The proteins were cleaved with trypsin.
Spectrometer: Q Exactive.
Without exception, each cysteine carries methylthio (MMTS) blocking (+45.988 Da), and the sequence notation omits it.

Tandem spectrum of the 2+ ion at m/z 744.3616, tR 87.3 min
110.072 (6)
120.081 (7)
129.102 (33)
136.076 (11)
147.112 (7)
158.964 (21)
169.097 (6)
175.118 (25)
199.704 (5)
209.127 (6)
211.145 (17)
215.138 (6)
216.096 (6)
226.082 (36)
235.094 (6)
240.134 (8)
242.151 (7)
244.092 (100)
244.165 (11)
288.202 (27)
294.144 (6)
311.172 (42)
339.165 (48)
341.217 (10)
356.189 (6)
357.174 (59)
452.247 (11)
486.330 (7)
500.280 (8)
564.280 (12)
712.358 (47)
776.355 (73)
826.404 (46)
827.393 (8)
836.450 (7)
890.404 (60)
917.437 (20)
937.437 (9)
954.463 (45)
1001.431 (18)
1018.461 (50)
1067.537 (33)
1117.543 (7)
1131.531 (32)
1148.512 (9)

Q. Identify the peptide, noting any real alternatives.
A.
1. ENILQNPDM(+15.99)EIR (prob. 0.99)

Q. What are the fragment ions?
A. 175.118 (y1); 288.202 (y2); 564.280 (y4); 776.355 (y6); 890.404 (y7); 1018.461 (y8); 1131.531 (y9); 244.092 (b2); 357.174 (b3); 712.358 (b6); 500.280 (y4-CH4SO); 826.404 (y7-CH4SO); 954.463 (y8-CH4SO); 1001.431 (y8-NH3); 226.082 (b2-H2O); 339.165 (b3-H2O); 452.247 (b4-H2O); 216.096 (a2); 242.151 (LQ internal); 341.217 (NIL internal); 356.189 (LQN internal)

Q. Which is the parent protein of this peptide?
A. Exocyst complex component SEC15 (SEC15, P22224), residues 642 to 653.